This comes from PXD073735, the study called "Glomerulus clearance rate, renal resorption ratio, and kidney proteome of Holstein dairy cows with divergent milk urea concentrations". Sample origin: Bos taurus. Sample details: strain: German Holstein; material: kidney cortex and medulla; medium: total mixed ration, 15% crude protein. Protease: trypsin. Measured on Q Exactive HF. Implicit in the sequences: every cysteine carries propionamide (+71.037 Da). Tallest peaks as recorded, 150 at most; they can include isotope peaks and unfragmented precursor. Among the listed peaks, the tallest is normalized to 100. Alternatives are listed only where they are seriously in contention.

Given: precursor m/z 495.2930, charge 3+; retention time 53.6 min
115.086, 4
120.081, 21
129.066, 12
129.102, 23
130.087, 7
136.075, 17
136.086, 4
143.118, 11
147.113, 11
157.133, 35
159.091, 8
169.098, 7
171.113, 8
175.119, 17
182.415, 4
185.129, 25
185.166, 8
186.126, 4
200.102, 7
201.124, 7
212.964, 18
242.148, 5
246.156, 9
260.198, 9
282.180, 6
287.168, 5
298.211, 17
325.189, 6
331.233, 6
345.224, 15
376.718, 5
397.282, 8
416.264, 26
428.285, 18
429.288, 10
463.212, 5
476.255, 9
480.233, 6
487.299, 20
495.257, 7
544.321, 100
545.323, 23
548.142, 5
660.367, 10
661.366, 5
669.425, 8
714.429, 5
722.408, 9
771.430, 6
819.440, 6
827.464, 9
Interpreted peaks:
  544.321 y6
  157.133 a2
  416.264 y4
  185.129 b2
  545.323 y6 M+1
  487.299 y5
  298.211 b3
  175.119 y1
  345.224 y3
  129.066 internal GA
  143.118 internal GI-CO
  827.464 b10
  246.156 y2
  171.113 internal GI
  397.282 b4
  200.102 internal GAA
  201.124 internal VT
  714.429 y8
  242.148 internal IGA
Proposed sequence: LALVTGASGGIGAAVAR [99%]
Mods: none | Formula: C64H114N20O20 | Mass error: +3.6 ppm | Share of listed intensity explained: 56% | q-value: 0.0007 | Protein match: Dehydrogenase/reductase SDR family member 11 (DHRS11, Q3ZBV9) | Location: 8-24 | Observed mass: 1482.857 Da | Residues whose order the peaks leave open: L1-A2, T5-G9